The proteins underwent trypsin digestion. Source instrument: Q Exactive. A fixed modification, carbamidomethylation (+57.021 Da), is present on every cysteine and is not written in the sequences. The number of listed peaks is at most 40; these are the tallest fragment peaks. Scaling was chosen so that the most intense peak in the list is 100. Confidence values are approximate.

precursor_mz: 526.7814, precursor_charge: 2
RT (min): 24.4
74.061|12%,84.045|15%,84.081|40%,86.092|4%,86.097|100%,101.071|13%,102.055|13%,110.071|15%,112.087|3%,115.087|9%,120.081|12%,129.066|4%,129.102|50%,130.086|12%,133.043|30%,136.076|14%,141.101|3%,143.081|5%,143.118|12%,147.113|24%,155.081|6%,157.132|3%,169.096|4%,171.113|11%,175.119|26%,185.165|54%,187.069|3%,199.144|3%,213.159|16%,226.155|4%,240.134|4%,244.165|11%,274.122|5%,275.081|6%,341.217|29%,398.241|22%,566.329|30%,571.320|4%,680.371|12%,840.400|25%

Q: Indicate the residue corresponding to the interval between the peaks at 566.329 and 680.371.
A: The difference is 114.042, which corresponds to asparagine (N), residue mass 114.043.

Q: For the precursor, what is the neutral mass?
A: The value is 1051.548 Da, the product of (m/z − 1.00728) and 2.

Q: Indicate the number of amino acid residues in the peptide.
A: 10 amino acid residues.

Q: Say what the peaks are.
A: 147.113 is y_1+ +K; 244.165 is y_2+ +P; 341.217 is y_3+ +P; 398.241 is y_4+ +G; 566.329 is y_6+ +PA; 680.371 is y_7+ +N; 840.400 is y_8+ +C; 213.159 is b_2+ +VL; 129.102 is y_1-H2O+; 130.086 is y_1-NH3+; 226.155 is y_2-H2O+; 185.165 is a_2+; 101.071 is internal AG-CO; 129.066 is internal AG; 141.101 is internal PA-CO; 155.081 is internal GP; 169.096 is internal PA; 274.122 is internal LC; 275.081 is internal CN; 84.081 is K-NH3 immonium; 86.097 is L/I immonium; 133.043 is C(cam) immonium

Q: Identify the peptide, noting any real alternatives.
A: VLCNPAGPPK
Confidence in the match: firm, 99%

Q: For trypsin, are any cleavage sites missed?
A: No.